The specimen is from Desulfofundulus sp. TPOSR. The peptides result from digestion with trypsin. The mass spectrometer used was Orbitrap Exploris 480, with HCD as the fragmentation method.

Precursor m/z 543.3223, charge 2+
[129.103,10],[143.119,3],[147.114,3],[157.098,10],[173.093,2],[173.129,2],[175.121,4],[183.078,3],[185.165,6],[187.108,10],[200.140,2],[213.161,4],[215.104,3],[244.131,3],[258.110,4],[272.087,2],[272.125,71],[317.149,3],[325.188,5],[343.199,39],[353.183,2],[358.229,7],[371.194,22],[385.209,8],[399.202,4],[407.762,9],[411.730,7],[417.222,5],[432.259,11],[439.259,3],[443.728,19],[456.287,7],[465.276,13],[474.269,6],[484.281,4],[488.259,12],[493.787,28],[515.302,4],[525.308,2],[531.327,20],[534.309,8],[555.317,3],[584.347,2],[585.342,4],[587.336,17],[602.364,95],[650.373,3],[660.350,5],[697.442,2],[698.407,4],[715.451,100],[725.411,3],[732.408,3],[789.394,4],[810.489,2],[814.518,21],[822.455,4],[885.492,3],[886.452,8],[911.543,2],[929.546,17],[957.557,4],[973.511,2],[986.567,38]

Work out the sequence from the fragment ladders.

The precursor m/z of 543.3223 at charge 2+ translates to a neutral mass of 1084.630 Da.

y series read C-terminus first; origin at water plus a proton (19.018):
y1 147.114: +128.096 = K
y3 432.259: +285.145 = a gap that may be E + R, or V + W (this step gives no order)
y4 531.327: +99.068 = V
y5 602.364: +71.037 = A
y6 715.451: +113.087 = L/I
y7 814.518: +99.067 = V
y8 929.546: +115.028 = D
y9 986.567: +57.021 = G
How far from the last y ion to MH+? 99.07 = V

b ions read from the N-terminal end; the starting point is a proton (1.007):
b(n) 157.098: +156.091 = a gap that may be R, or G + V (this step gives no order)
b(n) 272.125: +115.027 = D
b(n) 371.194: +99.069 = V
b(n) 484.281: +113.087 = L/I
b(n) 555.317: +71.036 = A
b(n) 810.489: +255.172 = a gap that may be R + V (this step gives no order)
From the last b ion to the whole peptide (MH+ - H2O): 257.14 = a gap that may be E + K, or R + T (this step gives no order)

Across the two ladders, b 810.489 to the complement of y 432.259: 156.10 = R
Across the two ladders, b 810.489 to the complement of y 147.114: 129.04 = E

Match = VGDVIAVREK, mass (calc.) = 1084.624 Da. These steps cannot tell L from I.

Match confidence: 99%
Peak annotations:
129.103 a2
147.114 y1
157.098 b2
185.165 int. VI-28
187.108 int. DV-28
213.161 int. VI
215.104 int. DV
244.131 a3
272.125 b3
343.199 a4
353.183 b4-18
358.229 y6^2
371.194 b4
385.209 int. GDVI
407.762 y7^2
432.259 y3
456.287 a5
465.276 y8^2
484.281 b5
493.787 y9^2
531.327 y4
555.317 b6
585.342 y5-17
602.364 y5
697.442 y6-18
715.451 y6
810.489 b8
814.518 y7
911.543 y8-18
929.546 y8
986.567 y9